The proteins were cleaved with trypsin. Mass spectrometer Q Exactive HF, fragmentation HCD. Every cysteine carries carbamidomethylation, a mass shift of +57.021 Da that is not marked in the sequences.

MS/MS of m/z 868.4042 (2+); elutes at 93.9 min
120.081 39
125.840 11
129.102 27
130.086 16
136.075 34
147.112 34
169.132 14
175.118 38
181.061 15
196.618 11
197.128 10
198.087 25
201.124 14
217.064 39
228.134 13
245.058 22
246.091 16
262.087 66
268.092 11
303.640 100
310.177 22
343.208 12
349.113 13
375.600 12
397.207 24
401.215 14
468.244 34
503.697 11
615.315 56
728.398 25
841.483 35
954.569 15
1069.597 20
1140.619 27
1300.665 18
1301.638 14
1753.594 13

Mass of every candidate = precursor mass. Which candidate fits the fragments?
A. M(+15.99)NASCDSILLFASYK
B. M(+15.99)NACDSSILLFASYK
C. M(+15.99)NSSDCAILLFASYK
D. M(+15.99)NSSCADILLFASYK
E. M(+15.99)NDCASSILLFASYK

Option: D; peptide: M(+15.99)NSSCADILLFASYK. Matched fragment ions of the b and y series: 9 for A, 9 for B, 11 for C, 13 for D and 9 for E.

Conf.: 0.99
What each peak is: 262.087 -> b2, 615.315 -> y5, 120.081 -> immonium F, 841.483 -> y7, 468.244 -> y4, 147.112 -> y1, 136.075 -> immonium Y, 129.102 -> y1-H2O, 1140.619 -> y10, 728.398 -> y6, 198.087 -> b2-CH4SO, 397.207 -> y3, 310.177 -> y2, 245.058 -> b2-NH3, 1069.597 -> y9, 1300.665 -> y11, 130.086 -> y1-NH3, 954.569 -> y8, 349.113 -> b3